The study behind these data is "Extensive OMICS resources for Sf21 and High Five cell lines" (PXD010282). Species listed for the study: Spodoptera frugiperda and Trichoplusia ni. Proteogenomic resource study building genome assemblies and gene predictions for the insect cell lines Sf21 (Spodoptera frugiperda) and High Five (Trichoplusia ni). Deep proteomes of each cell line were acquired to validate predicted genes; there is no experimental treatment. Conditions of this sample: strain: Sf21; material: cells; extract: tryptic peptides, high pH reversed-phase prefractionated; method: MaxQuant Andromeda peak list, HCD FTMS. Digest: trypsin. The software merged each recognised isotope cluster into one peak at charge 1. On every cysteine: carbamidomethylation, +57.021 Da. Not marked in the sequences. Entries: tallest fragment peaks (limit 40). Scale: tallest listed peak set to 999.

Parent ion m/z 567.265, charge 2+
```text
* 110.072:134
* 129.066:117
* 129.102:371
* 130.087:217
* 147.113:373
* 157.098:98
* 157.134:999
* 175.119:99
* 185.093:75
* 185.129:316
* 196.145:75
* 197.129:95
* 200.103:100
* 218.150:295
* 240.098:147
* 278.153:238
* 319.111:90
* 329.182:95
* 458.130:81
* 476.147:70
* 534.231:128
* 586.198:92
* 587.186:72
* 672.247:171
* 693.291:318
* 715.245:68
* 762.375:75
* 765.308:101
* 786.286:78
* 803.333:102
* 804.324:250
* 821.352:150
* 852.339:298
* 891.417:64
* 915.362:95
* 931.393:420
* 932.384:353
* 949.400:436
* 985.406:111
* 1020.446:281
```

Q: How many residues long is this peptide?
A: 10 residues in total.

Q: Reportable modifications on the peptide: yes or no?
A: No, there is none to report.

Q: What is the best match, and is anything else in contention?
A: AIPSDQEDMK
Match probability: 0.90
Next best: none

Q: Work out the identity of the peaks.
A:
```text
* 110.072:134 unknown
* 129.066:117 unknown
* 129.102:371 y1-H2O
* 130.087:217 y1-NH3
* 147.113:373 y1
* 157.098:98 internal PS-CO
* 157.134:999 a2
* 175.119:99 unknown
* 185.093:75 internal PS
* 185.129:316 b2
* 196.145:75 unknown
* 197.129:95 unknown
* 200.103:100 unknown
* 218.150:295 unknown
* 240.098:147 unknown
* 278.153:238 y2
* 319.111:90 unknown
* 329.182:95 unknown
* 458.130:81 unknown
* 476.147:70 unknown
* 534.231:128 unknown
* 586.198:92 unknown
* 587.186:72 unknown
* 672.247:171 internal PSDQED
* 693.291:318 unknown
* 715.245:68 unknown
* 762.375:75 unknown
* 765.308:101 y6
* 786.286:78 unknown
* 803.333:102 unknown
* 804.324:250 unknown
* 821.352:150 unknown
* 852.339:298 y7
* 891.417:64 unknown
* 915.362:95 unknown
* 931.393:420 unknown
* 932.384:353 unknown
* 949.400:436 y8
* 985.406:111 unknown
* 1020.446:281 unknown
```

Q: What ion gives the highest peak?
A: m/z 157.134 is assigned as a2, that is, the first 2 residues (AI), charge 1+, minus CO.

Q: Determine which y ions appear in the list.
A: y1, y2, y6, y7 and y8.

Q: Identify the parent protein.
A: Bifunctional purine biosynthesis protein ATIC (SFRICE_001796, A0A2H1W273, Spodoptera frugiperda), residues 81 to 90; number of other genes with the same peptide: 1.